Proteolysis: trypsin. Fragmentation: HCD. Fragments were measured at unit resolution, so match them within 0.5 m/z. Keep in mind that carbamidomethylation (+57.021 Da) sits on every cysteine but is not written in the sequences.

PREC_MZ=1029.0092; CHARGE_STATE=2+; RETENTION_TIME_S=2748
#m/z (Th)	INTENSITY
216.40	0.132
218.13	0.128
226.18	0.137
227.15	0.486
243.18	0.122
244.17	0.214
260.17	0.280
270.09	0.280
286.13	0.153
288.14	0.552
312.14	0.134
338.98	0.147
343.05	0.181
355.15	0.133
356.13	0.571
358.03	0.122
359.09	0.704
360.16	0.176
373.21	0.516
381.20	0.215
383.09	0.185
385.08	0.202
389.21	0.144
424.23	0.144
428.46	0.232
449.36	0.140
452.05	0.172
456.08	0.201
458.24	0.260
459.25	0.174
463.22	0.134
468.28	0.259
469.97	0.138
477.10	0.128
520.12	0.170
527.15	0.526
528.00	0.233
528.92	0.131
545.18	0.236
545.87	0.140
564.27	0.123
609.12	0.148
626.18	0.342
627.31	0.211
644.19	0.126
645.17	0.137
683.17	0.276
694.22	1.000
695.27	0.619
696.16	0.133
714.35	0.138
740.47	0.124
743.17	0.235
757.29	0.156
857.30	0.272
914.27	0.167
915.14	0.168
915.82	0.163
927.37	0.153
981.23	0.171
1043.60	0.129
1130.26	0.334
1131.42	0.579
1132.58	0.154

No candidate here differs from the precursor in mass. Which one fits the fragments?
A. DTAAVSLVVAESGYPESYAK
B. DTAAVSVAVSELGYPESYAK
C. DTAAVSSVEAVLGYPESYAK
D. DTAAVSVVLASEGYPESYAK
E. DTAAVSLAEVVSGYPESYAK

DTAAVSVVLASEGYPESYAK, listed as D.

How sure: very high, 99%
Fragment ions:
y2	218.13
a3	260.17
b3-H2O	270.09
b3	288.14
b4	359.09
b4 isotope	360.16
y3	381.20
b5	458.24
y4	468.28
b6-H2O	527.15
b6-H2O isotope	528.00
b6	545.18
b7-H2O	626.18
b7	644.19
y6	694.22
b8	743.17
y7	857.30
y8	914.27
b10	927.37
y9	1043.60
y10	1130.26